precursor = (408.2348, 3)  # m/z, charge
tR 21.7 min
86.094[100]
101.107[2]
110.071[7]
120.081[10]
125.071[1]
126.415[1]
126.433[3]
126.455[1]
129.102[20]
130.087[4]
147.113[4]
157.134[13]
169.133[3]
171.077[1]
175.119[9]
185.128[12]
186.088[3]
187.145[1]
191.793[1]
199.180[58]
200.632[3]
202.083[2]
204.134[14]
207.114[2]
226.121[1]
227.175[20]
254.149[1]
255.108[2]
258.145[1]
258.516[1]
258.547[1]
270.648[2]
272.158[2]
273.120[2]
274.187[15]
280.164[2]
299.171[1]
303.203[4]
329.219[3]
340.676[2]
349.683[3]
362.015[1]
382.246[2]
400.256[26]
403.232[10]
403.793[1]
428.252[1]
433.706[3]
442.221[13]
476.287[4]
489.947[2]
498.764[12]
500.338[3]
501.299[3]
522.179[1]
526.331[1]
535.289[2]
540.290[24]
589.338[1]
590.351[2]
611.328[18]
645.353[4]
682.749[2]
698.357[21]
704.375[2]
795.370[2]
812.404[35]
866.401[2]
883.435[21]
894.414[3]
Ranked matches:
* LLLANSAHEVR (very strong, 99%)
PTMs: none; Chemical formula: C53H91N17O16; Monoisotopic mass: 1221.6830 Da; Mass error: -0.3 ppm; Share of listed intensity explained: 73%; Bond coverage: 9 of 10; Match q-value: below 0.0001
Annotated peaks:
86.094,immonium L/I
110.071,immonium H
157.134,int LA-CO
175.119,y1
185.128,int LA
186.088,int AN
199.180,a2
202.083,int NS
227.175,b2
255.108,int ANS-H2O
270.648,y4(2+)
273.120,int ANS
274.187,y2
299.171,int LAN
340.676,y6-H2O(2+)
349.683,y6(2+)
403.232,y3
433.706,y8-NH3(2+)
442.221,y8(2+)
498.764,y9(2+)
540.290,y4
611.328,y5
698.357,y6
795.370,y7-NH3
812.404,y7
866.401,y8-NH3
883.435,y8
Looks chimeric with: KISFTGSTPVGK/3 at m/z 407.90, with y1 147.113, y2 204.134, y3 303.203, b3 329.219, y4 400.256, b4 476.287, y7 645.353

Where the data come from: Sampled organism(s): Sordaria macrospora. The sample: strain: R19027 (wild type); genotype: wild type; genome: PRJNA391581; material: mycelium; time: 7 days; medium: BMM liquid medium; method: trypsin digestion, pH 8. For digestion, trypsin was used.